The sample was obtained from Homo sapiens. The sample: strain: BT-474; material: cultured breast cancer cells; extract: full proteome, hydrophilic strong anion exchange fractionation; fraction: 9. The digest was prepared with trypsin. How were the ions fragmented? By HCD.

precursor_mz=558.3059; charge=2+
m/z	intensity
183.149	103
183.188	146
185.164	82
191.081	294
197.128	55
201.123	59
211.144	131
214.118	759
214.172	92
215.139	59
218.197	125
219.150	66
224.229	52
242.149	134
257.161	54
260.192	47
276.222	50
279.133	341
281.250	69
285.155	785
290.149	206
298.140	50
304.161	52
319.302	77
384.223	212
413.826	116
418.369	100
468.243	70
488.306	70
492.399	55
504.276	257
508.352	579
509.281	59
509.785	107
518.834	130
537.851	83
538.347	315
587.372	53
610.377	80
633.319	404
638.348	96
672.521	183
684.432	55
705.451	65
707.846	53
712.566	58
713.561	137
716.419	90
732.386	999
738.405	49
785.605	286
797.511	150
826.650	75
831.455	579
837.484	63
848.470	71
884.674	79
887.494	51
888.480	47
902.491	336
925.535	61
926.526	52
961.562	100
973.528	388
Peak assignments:
  304.161 y2
  504.276 y4
  633.319 y5
  732.386 y6
  831.455 y7
  902.491 y8
  973.528 y9
  214.118 b2
  285.155 b3
  384.223 b4
  257.161 a3
  201.123 int(SL)
  242.149 int(AAV)
Interpretation: (carb)-VAAVVESLER [0.99]
PTMs: carbamylation on the N-terminus
Molecular formula: C47H82N14O17
Explained intensity: 47%
Bond coverage: 7 of 9
Source protein: Probable phospholipid-transporting ATPase IIB (ATP9B, O43861)
Organism: Homo sapiens